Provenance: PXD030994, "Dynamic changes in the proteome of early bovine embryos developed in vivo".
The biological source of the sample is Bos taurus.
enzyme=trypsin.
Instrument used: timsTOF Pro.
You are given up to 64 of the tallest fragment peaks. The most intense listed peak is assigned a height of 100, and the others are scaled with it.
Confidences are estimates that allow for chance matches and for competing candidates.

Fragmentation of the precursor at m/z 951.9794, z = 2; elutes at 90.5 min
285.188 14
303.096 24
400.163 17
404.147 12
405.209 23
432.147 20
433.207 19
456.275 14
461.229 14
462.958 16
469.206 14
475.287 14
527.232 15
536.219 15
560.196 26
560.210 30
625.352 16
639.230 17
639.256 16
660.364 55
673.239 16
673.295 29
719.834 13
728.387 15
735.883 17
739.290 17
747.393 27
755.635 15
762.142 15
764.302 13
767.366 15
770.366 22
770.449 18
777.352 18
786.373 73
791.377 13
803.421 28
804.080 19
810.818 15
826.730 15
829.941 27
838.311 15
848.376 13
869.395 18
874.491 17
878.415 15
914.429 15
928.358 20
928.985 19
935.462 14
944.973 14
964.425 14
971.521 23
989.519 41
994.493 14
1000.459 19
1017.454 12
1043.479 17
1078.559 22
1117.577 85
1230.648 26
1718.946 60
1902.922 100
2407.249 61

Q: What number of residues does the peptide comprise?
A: 17 residues.

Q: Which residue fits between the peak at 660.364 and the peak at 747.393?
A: The spacing of 87.029 matches serine (S), whose residue mass is 87.032.

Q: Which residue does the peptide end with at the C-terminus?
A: Lysine (K).

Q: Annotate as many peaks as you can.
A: y4 (475.287) | y6 +GQ (660.364) | y7 +S (747.393) | y9 +EI (989.519) | y10 +Q (1117.577) | y11 +I (1230.648) | b4 (432.147) | b5 +Q (560.210) | b6 +I (673.295) | b7 +I (786.373) | b8 +Q (914.429) | b9 +E (1043.479) | y9-H2O (971.521)

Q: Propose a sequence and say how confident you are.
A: NMADQIIQEISGQIQSK
Match probability: 0.99

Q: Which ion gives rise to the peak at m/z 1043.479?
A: m/z 1043.479 is b9: the first 9 residues (NMADQIIQE), charge 1+.